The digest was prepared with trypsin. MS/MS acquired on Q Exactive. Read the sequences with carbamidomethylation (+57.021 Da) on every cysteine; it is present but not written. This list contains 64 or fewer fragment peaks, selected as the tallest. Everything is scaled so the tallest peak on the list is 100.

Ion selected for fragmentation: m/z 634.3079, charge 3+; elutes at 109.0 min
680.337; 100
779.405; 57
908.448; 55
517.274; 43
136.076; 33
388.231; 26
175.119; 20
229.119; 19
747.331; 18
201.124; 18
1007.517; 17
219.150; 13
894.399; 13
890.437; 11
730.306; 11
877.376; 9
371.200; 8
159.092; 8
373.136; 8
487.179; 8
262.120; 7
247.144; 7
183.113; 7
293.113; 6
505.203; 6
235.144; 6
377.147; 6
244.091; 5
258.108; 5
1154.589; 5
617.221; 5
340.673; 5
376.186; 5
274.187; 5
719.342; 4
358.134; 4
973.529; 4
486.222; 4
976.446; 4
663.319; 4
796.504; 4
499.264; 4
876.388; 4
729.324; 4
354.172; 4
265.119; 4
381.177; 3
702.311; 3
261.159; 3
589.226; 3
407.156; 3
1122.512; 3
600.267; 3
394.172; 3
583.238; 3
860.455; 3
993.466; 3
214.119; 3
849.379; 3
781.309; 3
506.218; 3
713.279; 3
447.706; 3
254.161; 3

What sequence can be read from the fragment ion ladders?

The 3+ precursor ion, m/z 634.3079, has neutral mass 1899.902 Da.

y series | from C-terminus | start H2O + H+ (19.018):
y1 175.119: +156.101 = R
y2 274.187: +99.068 = V
y3 388.231: +114.044 = N
y4 517.274: +129.043 = E
y5 680.337: +163.063 = Y
y6 779.405: +99.068 = V
y7 908.448: +129.043 = E
y8 1007.517: +99.069 = V
y9 1154.589: +147.072 = F
From the final y ion to the whole peptide (MH+): 746.32 = a gap, not read here

b series, read from the N-terminus, beginning at a proton (1.007):
b2 262.120: +261.113 = perhaps F + N (order unknown)
b3 377.147: +115.027 = D
b4 505.203: +128.056 = Q
b6 747.331: +242.128 = perhaps E + L/I, or K + N (order unknown)
b7 894.399: +147.068 = F
b8 993.466: +99.067 = V
b9 1122.512: +129.046 = E

These steps get as far as [261.113 Da]DQ[242.128 Da]FVEVYENVR, leaving the gaps open.

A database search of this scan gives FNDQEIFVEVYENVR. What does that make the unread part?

Gap 261.113 -> FN (261.111)
Gap 242.128 -> EI (242.127)
Peptide mass: 1899.900 Da (calculated).

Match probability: 0.99
Peak identities: 136.076 imm(Y); 175.119 y1; 201.124 internal-VE-CO; 214.119 internal-NV; 219.150 internal-FV-CO; 229.119 internal-VE; 244.091 internal-DQ; 247.144 internal-FV; 258.108 internal-QE; 261.159 internal-IF; 262.120 b2; 265.119 internal-YE-CO; 274.187 y2; 293.113 internal-YE; 340.673 y5++; 358.134 internal-NDQ; 371.200 y3-NH3; 373.136 internal-DQE; 376.186 internal-FVE; 377.147 b3; 388.231 y3; 407.156 internal-YEN; 486.222 internal-DQEI; 487.179 internal-NDQE; 499.264 y4-H2O; 505.203 b4; 517.274 y4; 617.221 b5-NH3; 680.337 y5; 719.342 a6; 729.324 b6-H2O; 730.306 b6-NH3; 747.331 b6; 779.405 y6; 876.388 b7-H2O; 877.376 b7-NH3; 890.437 y7-H2O; 894.399 b7; 908.448 y7; 976.446 b8-NH3; 993.466 b8; 1007.517 y8; 1122.512 b9; 1154.589 y9